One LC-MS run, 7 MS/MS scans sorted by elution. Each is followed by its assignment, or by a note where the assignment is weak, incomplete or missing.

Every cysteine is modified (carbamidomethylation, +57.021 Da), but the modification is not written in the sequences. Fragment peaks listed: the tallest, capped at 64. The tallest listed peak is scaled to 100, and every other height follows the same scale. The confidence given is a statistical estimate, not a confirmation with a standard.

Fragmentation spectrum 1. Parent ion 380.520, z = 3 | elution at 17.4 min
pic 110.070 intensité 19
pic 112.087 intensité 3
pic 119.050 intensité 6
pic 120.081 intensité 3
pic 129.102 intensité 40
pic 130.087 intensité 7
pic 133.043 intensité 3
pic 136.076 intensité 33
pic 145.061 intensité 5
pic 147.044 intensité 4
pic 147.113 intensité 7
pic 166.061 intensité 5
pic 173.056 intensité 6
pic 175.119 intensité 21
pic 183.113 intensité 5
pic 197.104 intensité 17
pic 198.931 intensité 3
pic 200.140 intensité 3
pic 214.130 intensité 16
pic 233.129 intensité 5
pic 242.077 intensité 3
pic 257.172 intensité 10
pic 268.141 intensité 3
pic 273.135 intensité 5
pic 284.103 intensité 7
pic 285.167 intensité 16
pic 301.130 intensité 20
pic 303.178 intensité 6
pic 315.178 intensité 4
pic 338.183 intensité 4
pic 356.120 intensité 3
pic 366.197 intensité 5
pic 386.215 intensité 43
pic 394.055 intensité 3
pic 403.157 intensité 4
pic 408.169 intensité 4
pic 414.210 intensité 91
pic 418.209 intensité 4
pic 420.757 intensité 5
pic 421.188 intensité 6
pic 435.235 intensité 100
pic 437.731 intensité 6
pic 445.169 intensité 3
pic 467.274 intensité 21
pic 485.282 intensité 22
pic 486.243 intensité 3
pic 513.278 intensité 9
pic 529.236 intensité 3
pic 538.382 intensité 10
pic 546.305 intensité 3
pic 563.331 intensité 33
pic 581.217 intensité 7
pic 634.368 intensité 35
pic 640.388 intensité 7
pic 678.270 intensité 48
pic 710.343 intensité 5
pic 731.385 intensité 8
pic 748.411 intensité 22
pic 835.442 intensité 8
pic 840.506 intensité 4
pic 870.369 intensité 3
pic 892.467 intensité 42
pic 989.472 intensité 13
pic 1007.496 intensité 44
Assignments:
ion	m/z
y1 +K	147.113
y4 +MAH	486.243
y6 +HS	710.343
y7 +C	870.369
y1-18	129.102
y1-17	130.087
y3-17	338.183
immonium H	110.070
immonium C(cam)	133.043
Best match: LGVCHSMAHK - 55%
Neutral mass: 1138.538 Da

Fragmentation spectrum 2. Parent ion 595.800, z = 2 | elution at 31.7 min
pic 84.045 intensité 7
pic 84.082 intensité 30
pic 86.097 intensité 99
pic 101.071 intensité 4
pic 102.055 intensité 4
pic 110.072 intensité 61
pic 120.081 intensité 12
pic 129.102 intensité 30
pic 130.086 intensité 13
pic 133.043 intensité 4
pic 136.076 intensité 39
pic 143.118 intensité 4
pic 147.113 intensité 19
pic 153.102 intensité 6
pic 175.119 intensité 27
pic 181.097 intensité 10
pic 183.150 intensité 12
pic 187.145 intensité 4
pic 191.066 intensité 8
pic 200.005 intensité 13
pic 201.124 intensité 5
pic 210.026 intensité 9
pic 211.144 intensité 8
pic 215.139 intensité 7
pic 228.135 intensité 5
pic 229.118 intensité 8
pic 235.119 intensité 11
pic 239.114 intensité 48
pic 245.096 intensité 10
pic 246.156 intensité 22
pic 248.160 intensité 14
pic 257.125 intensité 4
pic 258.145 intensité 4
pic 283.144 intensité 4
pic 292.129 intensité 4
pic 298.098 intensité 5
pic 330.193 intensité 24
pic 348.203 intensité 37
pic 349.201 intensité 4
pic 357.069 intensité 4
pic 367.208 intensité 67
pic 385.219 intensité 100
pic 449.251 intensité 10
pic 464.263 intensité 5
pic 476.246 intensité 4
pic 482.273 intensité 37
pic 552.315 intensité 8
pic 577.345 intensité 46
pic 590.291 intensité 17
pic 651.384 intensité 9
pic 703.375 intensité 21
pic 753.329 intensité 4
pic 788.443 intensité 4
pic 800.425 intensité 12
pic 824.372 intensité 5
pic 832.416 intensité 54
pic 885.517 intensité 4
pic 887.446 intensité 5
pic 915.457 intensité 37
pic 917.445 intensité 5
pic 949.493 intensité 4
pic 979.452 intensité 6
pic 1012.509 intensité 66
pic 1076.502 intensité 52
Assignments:
ion	m/z
y1 +R	175.119
y2 +A	246.156
y4 +TE	476.246
y5 +N	590.291
y6 +L	703.375
y7 +E	832.416
y8 +M[Oxidation]	979.452
y9 +P	1076.502
b2 +IP	211.144
y8-64	915.457
y9-64	1012.509
a2	183.150
immonium E-18	84.045
immonium L/I	86.097
immonium E	102.055
Best match: IPM[Oxidation]ELNTEAR with an M+1 precursor - 99%
Theoretical neutral mass: 1188.5809 Da; Backbone bonds with an ion: 8 of 9; Neutral mass: 1189.585 Da (M+1 peak); Order not shown by the fragments: T7-E8

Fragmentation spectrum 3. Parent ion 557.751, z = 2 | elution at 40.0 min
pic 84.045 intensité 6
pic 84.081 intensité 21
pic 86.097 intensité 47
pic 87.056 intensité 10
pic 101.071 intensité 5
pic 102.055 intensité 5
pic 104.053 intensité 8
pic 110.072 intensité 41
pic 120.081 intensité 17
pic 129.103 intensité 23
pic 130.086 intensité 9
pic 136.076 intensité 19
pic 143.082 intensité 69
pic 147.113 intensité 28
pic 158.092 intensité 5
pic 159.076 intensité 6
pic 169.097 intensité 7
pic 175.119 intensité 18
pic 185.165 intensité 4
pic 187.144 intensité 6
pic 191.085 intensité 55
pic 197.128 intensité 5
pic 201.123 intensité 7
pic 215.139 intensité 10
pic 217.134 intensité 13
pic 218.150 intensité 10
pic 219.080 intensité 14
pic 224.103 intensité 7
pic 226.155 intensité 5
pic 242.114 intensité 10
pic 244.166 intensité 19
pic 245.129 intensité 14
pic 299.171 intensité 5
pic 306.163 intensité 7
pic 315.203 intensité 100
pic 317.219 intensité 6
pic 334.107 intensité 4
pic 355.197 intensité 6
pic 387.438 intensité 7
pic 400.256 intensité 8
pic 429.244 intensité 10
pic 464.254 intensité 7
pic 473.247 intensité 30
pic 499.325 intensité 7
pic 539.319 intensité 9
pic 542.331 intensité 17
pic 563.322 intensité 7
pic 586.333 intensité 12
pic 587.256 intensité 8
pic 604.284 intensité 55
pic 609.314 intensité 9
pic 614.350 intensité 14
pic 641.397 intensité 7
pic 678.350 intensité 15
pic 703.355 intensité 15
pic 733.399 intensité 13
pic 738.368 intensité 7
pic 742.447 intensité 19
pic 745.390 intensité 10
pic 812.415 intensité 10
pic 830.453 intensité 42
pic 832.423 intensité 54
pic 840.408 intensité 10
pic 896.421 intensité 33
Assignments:
ion	m/z
y1 +K	147.113
y3 +GI	317.219
y4 +M[Oxidation]	464.254
y5 +V	563.322
y6 +D	678.350
y8 +SM	896.421
b2 +SM	219.080
y1-18	129.103
y1-17	130.086
y4-64	400.256
y5-64	499.325
y6-64	614.350
y7-64	745.390
y8-64	832.423
a2	191.085
int SMD	334.107
immonium K-17	84.081
immonium L/I	86.097
immonium M	104.053
Best match: SMSMDVM[Oxidation]GIK - 95%
Theoretical neutral mass: 1113.4868 Da; Backbone bonds with an ion: 6 of 9; Source protein: Pyridine nucleotide-disulfide oxidoreductase (FUT82_17000, A0A0B7GSM5); Position in protein: 770-779; Neutral mass: 1113.487 Da; Order not shown by the fragments: S1-M2, S3-M4, G8-I9

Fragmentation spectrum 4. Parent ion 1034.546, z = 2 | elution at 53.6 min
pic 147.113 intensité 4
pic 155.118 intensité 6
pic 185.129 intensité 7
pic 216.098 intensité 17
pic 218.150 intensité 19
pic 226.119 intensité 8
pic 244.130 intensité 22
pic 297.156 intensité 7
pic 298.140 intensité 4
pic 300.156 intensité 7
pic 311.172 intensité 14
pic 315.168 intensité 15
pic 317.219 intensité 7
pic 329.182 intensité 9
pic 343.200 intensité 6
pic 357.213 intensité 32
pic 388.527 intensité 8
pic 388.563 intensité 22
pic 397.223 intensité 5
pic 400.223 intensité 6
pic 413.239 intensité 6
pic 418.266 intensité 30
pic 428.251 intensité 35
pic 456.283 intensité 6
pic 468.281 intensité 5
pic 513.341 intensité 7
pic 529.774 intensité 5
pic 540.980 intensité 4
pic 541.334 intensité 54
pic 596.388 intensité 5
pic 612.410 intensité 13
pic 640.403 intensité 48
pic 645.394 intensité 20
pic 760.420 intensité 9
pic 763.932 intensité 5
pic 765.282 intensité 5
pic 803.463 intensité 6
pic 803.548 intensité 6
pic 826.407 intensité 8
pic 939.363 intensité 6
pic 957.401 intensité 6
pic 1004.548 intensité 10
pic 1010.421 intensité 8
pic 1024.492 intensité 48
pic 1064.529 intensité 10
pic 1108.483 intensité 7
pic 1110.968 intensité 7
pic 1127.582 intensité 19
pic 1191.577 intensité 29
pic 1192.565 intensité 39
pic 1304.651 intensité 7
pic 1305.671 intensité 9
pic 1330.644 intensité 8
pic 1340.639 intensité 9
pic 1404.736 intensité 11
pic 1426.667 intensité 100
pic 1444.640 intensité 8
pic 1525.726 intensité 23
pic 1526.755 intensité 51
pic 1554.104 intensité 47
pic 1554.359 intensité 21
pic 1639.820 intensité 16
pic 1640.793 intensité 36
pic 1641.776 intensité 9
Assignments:
ion	m/z
y1 +K	147.113
y2 +A	218.150
y3 +V	317.219
y4 +T	418.266
y6 +NI	645.394
y7 +N[Deamidated]	760.420
y11	1192.565
y13 +SF	1426.667
y14 +V	1525.726
b2 +KD	244.130
b3 +I	357.213
b4 +A	428.251
b5 +L	541.334
b6 +V	640.403
y5-18	513.341
b2-18	226.119
a6	612.410
int IA	185.129
int DIA	300.156
int NIT-18	311.172
int NIT	329.182
int DIAL	413.239
Best match: KDIALVSFETSDN[Deamidated]NITVAK with an M+2 precursor - 90%
Theoretical neutral mass: 2065.0579 Da; Backbone bonds with an ion: 12 of 18; Source protein: Do family serine endopeptidase (FUT82_02860, A0A0B7GXS8); Position in protein: 172-190; Neutral mass: 2067.077 Da (M+2 peak); Order not shown by the fragments: K1-D2, S7-F8, E9-D12, N14-I15

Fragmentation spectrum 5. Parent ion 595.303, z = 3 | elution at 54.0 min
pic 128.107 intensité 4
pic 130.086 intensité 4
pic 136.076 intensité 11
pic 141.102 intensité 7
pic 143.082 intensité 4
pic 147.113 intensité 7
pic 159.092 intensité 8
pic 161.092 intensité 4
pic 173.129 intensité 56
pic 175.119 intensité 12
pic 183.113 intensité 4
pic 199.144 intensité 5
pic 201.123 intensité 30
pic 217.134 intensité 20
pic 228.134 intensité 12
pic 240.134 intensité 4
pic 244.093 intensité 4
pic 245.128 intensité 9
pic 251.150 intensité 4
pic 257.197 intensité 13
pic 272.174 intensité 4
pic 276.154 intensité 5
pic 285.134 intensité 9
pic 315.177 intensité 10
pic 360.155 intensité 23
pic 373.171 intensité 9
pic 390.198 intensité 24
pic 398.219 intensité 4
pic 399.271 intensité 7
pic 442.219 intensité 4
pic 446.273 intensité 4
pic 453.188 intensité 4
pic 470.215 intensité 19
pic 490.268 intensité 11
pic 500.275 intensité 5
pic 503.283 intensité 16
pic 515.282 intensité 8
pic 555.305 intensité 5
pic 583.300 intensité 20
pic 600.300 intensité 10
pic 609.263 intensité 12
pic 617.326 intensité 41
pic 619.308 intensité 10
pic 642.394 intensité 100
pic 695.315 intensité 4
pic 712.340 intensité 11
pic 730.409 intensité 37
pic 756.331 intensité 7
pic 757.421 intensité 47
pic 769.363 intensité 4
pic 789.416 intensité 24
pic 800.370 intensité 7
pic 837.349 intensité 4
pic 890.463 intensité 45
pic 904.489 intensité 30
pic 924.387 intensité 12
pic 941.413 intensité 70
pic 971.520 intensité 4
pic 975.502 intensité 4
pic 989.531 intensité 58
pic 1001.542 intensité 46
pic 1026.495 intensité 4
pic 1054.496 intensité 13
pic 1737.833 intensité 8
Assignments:
ion	m/z
y1 +K	147.113
y2 +E	276.154
y3 +N	390.198
y4 +I	503.283
y5 +N	617.326
y6 +L	730.409
b4	470.215
b5 +I	583.300
b6 +E	712.340
b7 +G	769.363
b9 +GD	941.413
b10 +I	1054.496
y1-17	130.086
y3-17	373.171
y5-17	600.300
b4-17	453.188
b6-17	695.315
b9-17	924.387
a4	442.219
a5	555.305
a10	1026.495
int EGG	244.093
int FHI	398.219
Best match: NAFHIEGGDILNINEK - 99%
Theoretical neutral mass: 1782.8901 Da; Backbone bonds with an ion: 11 of 15; Source protein: Arginine deiminase (arcA, A0AAE6IX00); Position in protein: 210-225; Neutral mass: 1782.887 Da; Order not shown by the fragments: N1-H4, G8-D9

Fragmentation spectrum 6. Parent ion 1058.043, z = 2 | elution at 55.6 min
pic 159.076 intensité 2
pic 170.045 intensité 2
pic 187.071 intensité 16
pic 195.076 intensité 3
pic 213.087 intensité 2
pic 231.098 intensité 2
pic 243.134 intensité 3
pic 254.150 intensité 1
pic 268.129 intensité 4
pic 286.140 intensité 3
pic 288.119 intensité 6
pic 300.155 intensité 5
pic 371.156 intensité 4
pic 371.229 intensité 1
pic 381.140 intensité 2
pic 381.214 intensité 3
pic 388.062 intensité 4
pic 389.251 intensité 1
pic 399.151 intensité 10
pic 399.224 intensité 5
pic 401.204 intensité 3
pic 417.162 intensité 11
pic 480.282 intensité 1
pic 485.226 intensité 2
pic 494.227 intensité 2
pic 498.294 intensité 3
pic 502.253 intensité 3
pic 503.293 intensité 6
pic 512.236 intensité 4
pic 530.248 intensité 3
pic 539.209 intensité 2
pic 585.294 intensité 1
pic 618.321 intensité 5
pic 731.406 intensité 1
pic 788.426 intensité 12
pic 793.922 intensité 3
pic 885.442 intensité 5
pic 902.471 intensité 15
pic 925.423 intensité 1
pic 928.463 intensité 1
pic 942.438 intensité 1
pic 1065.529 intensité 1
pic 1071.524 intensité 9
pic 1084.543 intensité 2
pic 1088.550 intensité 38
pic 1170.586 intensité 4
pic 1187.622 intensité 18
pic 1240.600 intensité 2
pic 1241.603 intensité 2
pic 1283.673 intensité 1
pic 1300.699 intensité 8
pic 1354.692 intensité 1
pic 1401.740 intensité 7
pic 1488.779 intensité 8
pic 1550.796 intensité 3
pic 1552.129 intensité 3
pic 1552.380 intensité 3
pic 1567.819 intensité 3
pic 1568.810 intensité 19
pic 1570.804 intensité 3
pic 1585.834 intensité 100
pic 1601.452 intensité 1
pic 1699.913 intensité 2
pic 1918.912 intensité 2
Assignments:
ion	m/z
y3 +NKK	389.251
y4 +N	503.293
y5 +D	618.321
y6 +L	731.406
y7 +G	788.426
y8 +N	902.471
y9 +W	1088.550
y10 +V	1187.622
y11 +L	1300.699
y12 +T	1401.740
y13 +S	1488.779
y14 +P	1585.834
b2 +ET	231.098
b3 +G	288.119
b4 +E	417.162
b5 +L	530.248
b9	928.463
y8-17	885.442
y9-17	1071.524
y10-17	1170.586
y11-17	1283.673
y14-18	1567.819
y14-17	1568.810
b2-18	213.087
b4-18	399.151
b5-18	512.236
a5	502.253
int TG	159.076
int GE	187.071
int EL	243.134
int PST-18	268.129
int PST	286.140
int GEL	300.155
int LPST	399.224
int TGEL	401.204
int PSTLV	498.294
Best match: ETGELPSTLVWNGLDNNKK - 99%
Theoretical neutral mass: 2114.0644 Da; Backbone bonds with an ion: 15 of 18; Neutral mass: 2114.071 Da; Order not shown by the fragments: E1-T2, N17-K19

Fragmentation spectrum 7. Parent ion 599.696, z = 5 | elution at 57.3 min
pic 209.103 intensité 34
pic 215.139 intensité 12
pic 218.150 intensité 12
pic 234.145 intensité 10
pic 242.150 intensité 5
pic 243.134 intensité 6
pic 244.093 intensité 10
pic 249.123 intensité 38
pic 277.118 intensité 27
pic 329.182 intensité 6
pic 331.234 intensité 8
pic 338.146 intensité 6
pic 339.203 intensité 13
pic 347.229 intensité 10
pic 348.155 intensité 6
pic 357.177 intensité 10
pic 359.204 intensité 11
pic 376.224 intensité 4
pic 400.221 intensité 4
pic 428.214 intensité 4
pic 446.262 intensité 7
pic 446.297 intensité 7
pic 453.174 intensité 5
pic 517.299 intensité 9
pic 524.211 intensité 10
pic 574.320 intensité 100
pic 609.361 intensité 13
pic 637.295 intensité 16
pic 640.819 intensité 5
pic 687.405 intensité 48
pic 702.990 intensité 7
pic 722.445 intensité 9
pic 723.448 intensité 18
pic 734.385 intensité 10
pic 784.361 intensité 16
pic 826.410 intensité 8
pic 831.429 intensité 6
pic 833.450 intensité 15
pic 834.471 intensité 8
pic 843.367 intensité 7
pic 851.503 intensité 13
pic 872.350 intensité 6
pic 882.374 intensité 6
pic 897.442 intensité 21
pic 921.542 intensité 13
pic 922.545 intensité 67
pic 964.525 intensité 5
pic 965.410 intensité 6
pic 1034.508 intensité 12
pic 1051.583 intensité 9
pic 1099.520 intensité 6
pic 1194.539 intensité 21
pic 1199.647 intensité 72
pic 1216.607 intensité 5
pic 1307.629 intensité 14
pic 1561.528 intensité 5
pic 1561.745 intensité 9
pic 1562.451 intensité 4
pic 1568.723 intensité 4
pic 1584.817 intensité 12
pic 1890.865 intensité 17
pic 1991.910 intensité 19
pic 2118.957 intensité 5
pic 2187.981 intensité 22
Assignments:
ion	m/z
y2 +AK	218.150
y3 +I	331.234
y4 +D	446.262
y5 +A	517.299
y6 +G	574.320
y7 +I	687.405
b2 +AH	209.103
b3 +E	338.146
b4 +D	453.174
b5 +A	524.211
b6 +I	637.295
b7 +F	784.361
b8 +L	897.442
b9 +H	1034.508
b10 +C	1194.539
b11 +L	1307.629
b16	1890.865
b17 +T	1991.910
int TI	215.139
int IGA	242.150
int GAD	244.093
int IGAD	357.177
Best match: AHEDAIFLHCLPSFHDTNTTIGADIAK - 99%
Theoretical neutral mass: 2993.4342 Da; Backbone bonds with an ion: 18 of 26; Source protein: Ornithine carbamoyltransferase (argI, A0A0B7GUI7); Position in protein: 263-289; Neutral mass: 2993.444 Da; Order not shown by the fragments: A1-H2, P12-D16, N18-T20, A26-K27

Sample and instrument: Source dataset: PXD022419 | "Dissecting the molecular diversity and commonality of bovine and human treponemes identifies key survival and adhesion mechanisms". Sample conditions: organism: Treponema phagedenis; material: cell pellet. The sample was digested using trypsin. The spectra were recorded on Q Exactive.